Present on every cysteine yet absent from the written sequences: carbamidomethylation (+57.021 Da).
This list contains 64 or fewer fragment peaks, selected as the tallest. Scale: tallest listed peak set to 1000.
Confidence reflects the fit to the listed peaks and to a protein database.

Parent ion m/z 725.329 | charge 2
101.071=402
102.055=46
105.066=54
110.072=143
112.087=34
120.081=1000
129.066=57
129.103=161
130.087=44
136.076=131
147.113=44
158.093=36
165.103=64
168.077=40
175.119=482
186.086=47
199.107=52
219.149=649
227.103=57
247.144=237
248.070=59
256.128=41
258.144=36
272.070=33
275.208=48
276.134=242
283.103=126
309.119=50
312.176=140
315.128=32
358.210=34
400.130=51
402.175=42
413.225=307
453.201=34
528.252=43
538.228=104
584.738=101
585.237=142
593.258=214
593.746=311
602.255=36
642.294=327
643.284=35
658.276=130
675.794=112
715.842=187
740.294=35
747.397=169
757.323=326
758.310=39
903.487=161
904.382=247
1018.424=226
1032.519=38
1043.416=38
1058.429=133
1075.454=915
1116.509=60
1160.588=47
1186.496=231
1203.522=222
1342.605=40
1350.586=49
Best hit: VFQGNFDNDTHR
Confidence in the match: 0.99
Also possible: none in contention
Modified residues: none | Elemental formula: C62H88N20O21 | Intensity explained: 74% | Organism: Homo sapiens | Measured neutral mass: 1448.643 Da | Residues the ladder does not order: none
Fragment annotation: imm Q (101.071) | imm H (110.072) | imm R-NH3 (112.087) | imm F (120.081) | y1-NH3 (158.093) | y1 (175.119) | internal QG (186.086) | a2 (219.149) | b2 (247.144) | internal FQ (276.134) | y2 (312.176) | y3 (413.225) | y4 (528.252) | y9 2+ (538.228) | y10-H2O 2+ (593.258) | y10-NH3 2+ (593.746) | y10 2+ (602.255) | y5 (642.294) | y11 2+ (675.794) | y6-NH3 (740.294) | y6 (757.323) | y7 (904.382) | y8 (1018.424) | y9-NH3 (1058.429) | y9 (1075.454) | y10-NH3 (1186.496) | y10 (1203.522) | y11 (1350.586)

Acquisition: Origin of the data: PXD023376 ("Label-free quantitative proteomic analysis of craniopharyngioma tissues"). The specimen is from Homo sapiens. Recorded for this sample: material: tumor tissue; clinical group: adamantinomatous craniopharyngioma. Digestion: trypsin. Spectra were acquired by HCD fragmentation; the instrument was Q Exactive Plus.